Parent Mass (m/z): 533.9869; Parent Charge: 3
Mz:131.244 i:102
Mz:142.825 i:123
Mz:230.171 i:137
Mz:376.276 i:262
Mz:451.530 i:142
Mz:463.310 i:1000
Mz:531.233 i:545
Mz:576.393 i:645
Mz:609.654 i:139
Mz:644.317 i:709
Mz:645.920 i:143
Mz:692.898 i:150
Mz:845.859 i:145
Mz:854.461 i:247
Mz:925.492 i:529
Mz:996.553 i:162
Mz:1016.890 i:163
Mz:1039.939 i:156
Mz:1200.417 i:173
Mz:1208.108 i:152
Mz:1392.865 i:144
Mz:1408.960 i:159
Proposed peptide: C(cam)RVDLPLAVLSK(tmt)
Confidence: 99%
Chemical formula: C68[13C]4H127N18[15N]O19S | Calculated mass: 1598.9381 Da | Source protein: dCTP pyrophosphatase 1 (DCTPP1, Q9H773) | Location: 110-121 | Protein's organism: Homo sapiens | Neutral mass: 1598.939 Da | Order taken from the database: C1-D4, P6-L7
Assigned peaks: 230.171 (cleaved tag), 376.276 (y1+), 463.310 (y2+), 531.233 (b4+), 576.393 (y3+), 644.317 (b5+), 854.461 (b7+), 925.492 (b8+)

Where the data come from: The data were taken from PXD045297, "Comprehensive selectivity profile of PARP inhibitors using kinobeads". The sample material stems from Homo sapiens. Sample conditions: material: lysate mix of HEK293, K-562, HepG2 cells and placenta; method: kinobeads pull-down, TMT labelled. Proteins were subjected to digestion with trypsin.